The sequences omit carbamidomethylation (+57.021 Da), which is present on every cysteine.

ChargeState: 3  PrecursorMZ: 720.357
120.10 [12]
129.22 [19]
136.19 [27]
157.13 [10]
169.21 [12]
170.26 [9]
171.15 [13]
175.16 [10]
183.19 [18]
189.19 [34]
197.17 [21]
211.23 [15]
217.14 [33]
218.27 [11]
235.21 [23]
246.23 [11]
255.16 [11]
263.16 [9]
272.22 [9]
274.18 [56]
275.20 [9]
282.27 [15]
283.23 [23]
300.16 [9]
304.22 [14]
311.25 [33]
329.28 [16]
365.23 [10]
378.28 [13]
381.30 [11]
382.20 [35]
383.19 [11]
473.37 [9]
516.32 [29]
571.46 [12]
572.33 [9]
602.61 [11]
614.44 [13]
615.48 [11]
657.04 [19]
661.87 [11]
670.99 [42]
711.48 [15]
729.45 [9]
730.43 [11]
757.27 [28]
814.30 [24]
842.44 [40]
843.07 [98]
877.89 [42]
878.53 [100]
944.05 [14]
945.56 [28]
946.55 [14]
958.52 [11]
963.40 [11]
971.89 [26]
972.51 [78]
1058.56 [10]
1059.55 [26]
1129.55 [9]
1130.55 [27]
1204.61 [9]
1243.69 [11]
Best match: SEGMAGNAEAVILREDMLPR
Conf.: 99%
Formula: C89H151N27O31S2; Calculated mass: 2158.0511 Da; Backbone bonds with an ion: 12 of 19; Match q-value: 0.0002; Stretches of unproven order: S1-E2, A8-E9, A10-I12, R14-D16, M17-L18
Peak labels:
274.18 b3
877.89 y16²⁺
842.44 y15²⁺
189.19 a2
217.14 b2
516.32 y4
757.27 y13²⁺
1130.55 b12
971.89 y18²⁺
814.30 y14²⁺
657.04 y11²⁺
255.16 y2-NH3
246.23 a3
1243.69 b13
157.13 y1-H2O
175.16 y1
272.22 y2

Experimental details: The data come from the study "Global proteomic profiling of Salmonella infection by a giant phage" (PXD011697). Sample from Salmonella phage SPN3US. Recorded for this sample: material: cells; medium: M9CA medium with glucose. The digestion used trypsin. The data come from Orbitrap Fusion Lumos. Expect fragment mass errors of up to 0.5 m/z.